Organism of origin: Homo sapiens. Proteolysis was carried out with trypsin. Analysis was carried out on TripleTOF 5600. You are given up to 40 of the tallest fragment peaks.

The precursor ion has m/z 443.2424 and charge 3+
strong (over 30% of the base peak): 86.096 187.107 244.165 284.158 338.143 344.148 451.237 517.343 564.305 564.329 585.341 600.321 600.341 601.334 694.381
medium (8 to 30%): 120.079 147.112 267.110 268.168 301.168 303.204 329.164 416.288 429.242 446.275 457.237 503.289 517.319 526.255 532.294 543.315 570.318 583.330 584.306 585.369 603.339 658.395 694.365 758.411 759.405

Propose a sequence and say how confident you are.
IDDILSAPDLQK
Probability correct: 0.99
Other candidates: none close

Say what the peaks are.
147.112	y1
503.289	y4
600.341	y5
758.411	y7
344.148	b3
457.237	b4
570.318	b5
86.096	imm L/I

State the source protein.
Armadillo repeat-containing X-linked protein 1 (ARMCX1, Q9P291), residues 198 to 209.

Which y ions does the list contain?
y1, y4, y5 and y7.

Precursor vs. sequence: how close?
The computed m/z is 443.2416; the error is therefore +1.7 ppm.

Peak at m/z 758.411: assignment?
The peak at m/z 758.411 belongs to y7, i.e. the last 7 residues (SAPDLQK), charge 1+.